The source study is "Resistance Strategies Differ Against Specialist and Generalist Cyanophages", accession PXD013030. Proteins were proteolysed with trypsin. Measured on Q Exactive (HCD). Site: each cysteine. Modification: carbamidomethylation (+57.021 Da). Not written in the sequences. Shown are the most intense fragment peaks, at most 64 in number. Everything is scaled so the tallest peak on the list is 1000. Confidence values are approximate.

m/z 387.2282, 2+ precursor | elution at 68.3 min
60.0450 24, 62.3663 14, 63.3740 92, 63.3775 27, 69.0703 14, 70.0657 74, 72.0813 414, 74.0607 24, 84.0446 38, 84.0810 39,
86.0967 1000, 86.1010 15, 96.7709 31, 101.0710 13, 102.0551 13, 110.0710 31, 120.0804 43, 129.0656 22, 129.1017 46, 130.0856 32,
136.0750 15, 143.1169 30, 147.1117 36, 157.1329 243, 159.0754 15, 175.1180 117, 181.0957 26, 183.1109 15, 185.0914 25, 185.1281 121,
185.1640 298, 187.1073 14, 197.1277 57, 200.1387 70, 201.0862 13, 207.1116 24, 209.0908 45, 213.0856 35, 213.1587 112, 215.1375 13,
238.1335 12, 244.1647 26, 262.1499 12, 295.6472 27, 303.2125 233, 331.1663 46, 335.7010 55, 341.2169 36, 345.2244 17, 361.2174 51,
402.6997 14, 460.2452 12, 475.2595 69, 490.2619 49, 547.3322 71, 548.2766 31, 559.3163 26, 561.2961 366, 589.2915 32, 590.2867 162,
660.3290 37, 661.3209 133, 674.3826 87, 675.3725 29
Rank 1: VLAEVSR
Reliability: 99%
Mods: none
Theoretical neutral mass: 772.4443 Da
Error: -3.2 ppm
Share of listed intensity explained: 60%
Backbone bonds with an ion: 6 of 6
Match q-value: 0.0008
Order taken from the database: none
Ion assignments: 86.0967 imm(L/I); 72.0813 imm(V); 561.2961 y(5); 185.1640 a(2); 157.1329 internal LA-CO; 185.1281 internal LA; 175.1180 y(1); 213.1587 b(2); 674.3826 y(6); 361.2174 y(3); 490.2619 y(4); 84.0446 imm(E-H2O); 60.0450 imm(S); 187.1073 internal VS; 102.0551 imm(E); 201.0862 internal AE; 262.1499 y(2)